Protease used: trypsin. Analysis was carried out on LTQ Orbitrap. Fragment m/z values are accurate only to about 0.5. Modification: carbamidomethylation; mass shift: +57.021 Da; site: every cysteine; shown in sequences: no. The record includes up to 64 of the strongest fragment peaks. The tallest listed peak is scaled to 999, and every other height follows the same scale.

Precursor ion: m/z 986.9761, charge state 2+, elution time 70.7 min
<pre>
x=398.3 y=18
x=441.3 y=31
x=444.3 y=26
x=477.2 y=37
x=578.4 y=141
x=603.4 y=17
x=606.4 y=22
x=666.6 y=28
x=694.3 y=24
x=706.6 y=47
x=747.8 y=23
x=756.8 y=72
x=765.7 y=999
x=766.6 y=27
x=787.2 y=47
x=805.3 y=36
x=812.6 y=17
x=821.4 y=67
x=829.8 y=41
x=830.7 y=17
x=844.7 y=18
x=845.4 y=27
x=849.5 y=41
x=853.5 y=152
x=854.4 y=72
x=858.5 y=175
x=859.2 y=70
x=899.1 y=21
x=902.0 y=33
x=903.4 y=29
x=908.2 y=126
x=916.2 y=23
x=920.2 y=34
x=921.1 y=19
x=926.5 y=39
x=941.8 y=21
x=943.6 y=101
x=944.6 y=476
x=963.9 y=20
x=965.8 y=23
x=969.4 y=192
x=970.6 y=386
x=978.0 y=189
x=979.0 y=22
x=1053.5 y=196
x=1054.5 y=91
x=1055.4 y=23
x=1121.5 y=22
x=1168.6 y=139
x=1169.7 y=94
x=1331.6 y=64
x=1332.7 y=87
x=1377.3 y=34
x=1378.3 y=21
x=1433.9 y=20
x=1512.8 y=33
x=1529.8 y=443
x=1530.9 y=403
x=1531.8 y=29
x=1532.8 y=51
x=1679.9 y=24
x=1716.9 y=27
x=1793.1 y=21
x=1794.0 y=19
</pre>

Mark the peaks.
y3+ at 441.3; b5+ at 444.3; y4+ at 578.4; y10++ at 666.6; y5+ at 706.6; y12++ at 765.7; y14-H2O++ at 849.5; y6+ at 853.5; y6+ M+1 at 854.4; y14++ at 858.5; b9-NH3+ at 903.4; y15++ at 908.2; precursor-H2O++ at 978.0; y8+ at 1053.5; y8+ M+1 at 1054.5; y9+ at 1168.6; y9+ M+1 at 1169.7; y10+ at 1331.6; y12-NH3+ at 1512.8; y12+ at 1529.8; y12+ M+1 at 1530.9; b14+ at 1532.8; b15+ at 1679.9

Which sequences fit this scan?
GTVGEPTYDAEFQHFLR[Label:13C(6)] - high

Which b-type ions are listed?
b5, b14 and b15.

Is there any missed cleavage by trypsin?
No missed sites.

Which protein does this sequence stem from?
Cytoplasmic dynein 1 heavy chain 1 (Dync1h1, Q9JHU4), residues 3892 to 3908.